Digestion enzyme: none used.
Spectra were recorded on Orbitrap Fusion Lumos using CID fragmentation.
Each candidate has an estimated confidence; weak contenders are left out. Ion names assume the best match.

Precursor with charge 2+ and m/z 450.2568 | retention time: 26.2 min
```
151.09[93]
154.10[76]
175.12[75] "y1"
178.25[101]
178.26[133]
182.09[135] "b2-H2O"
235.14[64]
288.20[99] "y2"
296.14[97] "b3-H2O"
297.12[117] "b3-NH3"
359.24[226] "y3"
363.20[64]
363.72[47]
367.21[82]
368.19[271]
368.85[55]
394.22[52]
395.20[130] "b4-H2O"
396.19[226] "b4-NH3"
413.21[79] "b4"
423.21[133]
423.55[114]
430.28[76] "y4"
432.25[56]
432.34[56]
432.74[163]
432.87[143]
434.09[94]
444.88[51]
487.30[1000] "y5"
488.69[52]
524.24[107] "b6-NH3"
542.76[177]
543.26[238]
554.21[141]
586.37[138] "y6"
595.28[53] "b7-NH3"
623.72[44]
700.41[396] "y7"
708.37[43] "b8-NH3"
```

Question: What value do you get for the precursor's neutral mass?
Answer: That works out to 898.499 Da: (m/z − 1.00728) × 2.

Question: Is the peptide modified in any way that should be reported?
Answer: Negative.

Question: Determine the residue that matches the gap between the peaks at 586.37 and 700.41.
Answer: Measured gap 114.04 versus residue mass 114.04: a match to asparagine (N).

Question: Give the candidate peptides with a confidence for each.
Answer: QANVGAALR
ID confidence: 0.99
Not ruled out: none

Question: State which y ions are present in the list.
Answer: y1, y2, y3, y4, y5, y6 and y7.

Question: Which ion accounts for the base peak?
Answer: Ion y5 is the peak at m/z 487.30: the last 5 residues (GAALR), charge 1+.

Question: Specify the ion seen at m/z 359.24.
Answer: m/z 359.24 is assigned as y3, that is, the last 3 residues (ALR), charge 1+.

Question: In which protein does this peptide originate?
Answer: HEAT repeat-containing protein 5A (HEATR5A, Q86XA9), residues 1315 to 1323 (not unique: other genes encoding it, 1).